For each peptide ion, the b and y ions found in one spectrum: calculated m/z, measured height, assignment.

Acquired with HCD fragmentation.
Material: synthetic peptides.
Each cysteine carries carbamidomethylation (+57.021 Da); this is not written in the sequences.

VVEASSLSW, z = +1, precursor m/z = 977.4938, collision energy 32
199.1441|89 b2
205.0972|22 y1
292.1292|63 y2
328.1867|100 b3
399.2238|82 b4
486.2558|21 b5
573.2878|17 b6

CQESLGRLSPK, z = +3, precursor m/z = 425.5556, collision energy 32
147.1128|23 y1
244.1656|100 y2
289.0965|7 b2
329.2057|8 y6(2+)
331.1976|3 y3
385.7478|7 y7(2+)
416.1925|2 b7(2+)
418.1391|2 b3
429.2638|15 y8(2+)
472.7346|1 b8(2+)
493.7851|14 y9(2+)
516.2505|3 b9(2+)
557.8144|2 y10(2+)
564.7770|2 b10(2+)
657.4042|10 y6
770.4883|4 y7
857.5203|4 y8
986.5629|1 y9

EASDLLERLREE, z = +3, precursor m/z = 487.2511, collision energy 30
148.0604|3 y1
201.0870|2 b2
351.6983|8 y5(2+)
416.2196|19 y6(2+)
433.2041|1 y3
472.7616|57 y7(2+)
529.3036|69 y8(2+)
546.2882|2 y4
586.8171|53 y9(2+)
592.3251|3 b10(2+)
630.3331|100 y10(2+)
656.8464|2 b11(2+)
665.8517|14 y11(2+)

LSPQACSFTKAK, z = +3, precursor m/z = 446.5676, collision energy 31
147.1128|62 y1
201.1234|61 b2
218.1499|33 y2
346.2449|21 y3
421.2155|8 y7(2+)
456.7340|7 y8(2+)
520.7633|8 y9(2+)
560.7764|7 b10(2+)
569.2897|100 y10(2+)
594.3610|24 y5
612.8057|24 y11(2+)
681.3930|27 y6
841.4236|32 y7
912.4608|82 y8
1040.5193|22 y9

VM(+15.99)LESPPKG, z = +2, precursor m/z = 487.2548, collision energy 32
204.1343|10 y2
247.1111|63 b2
301.1870|23 y3
360.1952|12 b3
398.2398|100 y4
437.7206|9 y8(2+)
485.2718|54 y5
489.2378|3 b4
576.2698|9 b5
614.3144|23 y6
673.3225|2 b6
727.3985|97 y7
874.4339|23 y8

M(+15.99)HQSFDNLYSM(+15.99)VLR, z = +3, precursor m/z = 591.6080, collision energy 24
175.1190|10 y1
267.6570|1 y4(2+)
285.1016|5 b2
288.2030|8 y2
311.1731|11 y5(2+)
381.6474|7 b6(2+)
387.2714|9 y3
392.7047|27 y6(2+)
413.1602|4 b3
438.6689|26 b7(2+)
449.2468|4 y7(2+)
495.2109|36 b8(2+)
500.1922|4 b4
534.3068|14 y4
576.7426|3 b9(2+)
620.2586|2 b10(2+)
621.3389|100 y5
647.2606|6 b5
693.7763|1 b11(2+)
762.2875|11 b6
784.4022|90 y6
876.3305|54 b7
897.4863|4 y7
989.4146|31 b8
1011.5292|1 y8
1152.4779|2 b9

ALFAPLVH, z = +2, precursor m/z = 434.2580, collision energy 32
156.0768|100 y1
185.1284|34 b2
233.1446|10 y4(2+)
255.1452|38 y2
332.1969|11 b3
368.2292|7 y3
465.2820|61 y4
536.3191|22 y5
683.3875|19 y6

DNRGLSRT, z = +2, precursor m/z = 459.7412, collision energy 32
120.0655|5 y1
230.0771|3 b2
276.1666|1 y2
345.2063|2 y6(2+)
363.1987|5 y3
400.2121|9 b7(2+)
402.2278|100 y7(2+)
476.2827|3 y4
533.3042|17 y5
556.2838|6 b5
643.3158|4 b6

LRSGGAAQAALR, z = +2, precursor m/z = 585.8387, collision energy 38
175.1190|62 y1
270.1924|15 b2
288.2030|8 y2
307.1745|6 b7(2+)
357.2245|3 b3
359.2401|5 y3
371.2037|31 b8(2+)
406.7223|16 b9(2+)
414.2459|1 b4
430.2773|8 y4
442.2408|4 b10(2+)
529.2967|9 y11(2+)
542.3045|8 b6
558.3358|10 y5
613.3416|14 b7
629.3729|15 y6
700.4100|7 y7
741.4002|18 b8
757.4315|12 y8
812.4373|15 b9
814.4530|29 y9
883.4744|38 b10
901.4850|100 y10
996.5585|15 b11

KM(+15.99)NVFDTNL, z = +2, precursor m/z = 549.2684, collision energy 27
132.1019|36 y1
246.1448|52 y2
276.1376|10 b2
318.6623|5 b5(2+)
347.1925|18 y3
376.1758|24 b6(2+)
390.1806|7 b3
426.6996|30 b7(2+)
462.2195|9 y4
483.7211|12 b8(2+)
489.2490|91 b4
609.2878|14 y5
636.3174|82 b5
751.3444|100 b6
852.3920|65 b7
966.4349|65 b8

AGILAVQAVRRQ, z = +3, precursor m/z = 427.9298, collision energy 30
129.0659|3 b2
147.0764|3 y1
242.1499|9 b3
303.1775|1 y2
355.2340|2 b4
379.2250|2 y6(2+)
428.7592|16 y7(2+)
464.2778|65 y8(2+)
520.8198|100 y9(2+)
577.3618|12 y10(2+)
605.8726|28 y11(2+)

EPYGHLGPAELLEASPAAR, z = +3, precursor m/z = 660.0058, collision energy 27
175.1190|3 y1
207.6266|8 y4(2+)
246.1561|2 y2
251.1426|3 y5(2+)
317.1932|2 y3
407.7245|5 y8(2+)
414.2459|35 y4
461.7245|3 b9(2+)
501.2780|48 y5
526.2458|10 b10(2+)
572.3151|74 y6
582.7878|20 b11(2+)
639.3299|9 b12(2+)
697.3304|2 b6
701.3577|100 y7
703.8512|6 b13(2+)
739.3698|2 b14(2+)
754.3519|2 b7
814.4418|37 y8
876.4574|3 y17(2+)
922.4418|4 b9
927.5258|5 y9
1051.4844|13 b10
1056.5684|1 y10
1164.5684|15 b11
1277.6525|3 b12

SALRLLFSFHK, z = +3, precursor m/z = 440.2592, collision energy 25
147.1128|9 y1
159.0764|17 b2
214.6344|3 b4(2+)
216.1237|1 y3(2+)
259.6397|3 y4(2+)
271.1765|5 b5(2+)
284.1717|9 y2
327.7185|7 b6(2+)
333.1739|11 y5(2+)
389.7159|3 y6(2+)
401.2527|2 b7(2+)
428.2616|6 b4
431.2401|5 y3
518.2722|31 y4
524.3085|7 y8(2+)
541.3456|20 b5
580.8506|100 y9(2+)
586.8324|2 b10(2+)
616.3691|31 y10(2+)
654.4297|22 b6
665.3406|40 y5
778.4246|2 y6
801.4981|5 b7
888.5302|1 b8
891.5087|2 y7
1035.5986|1 b9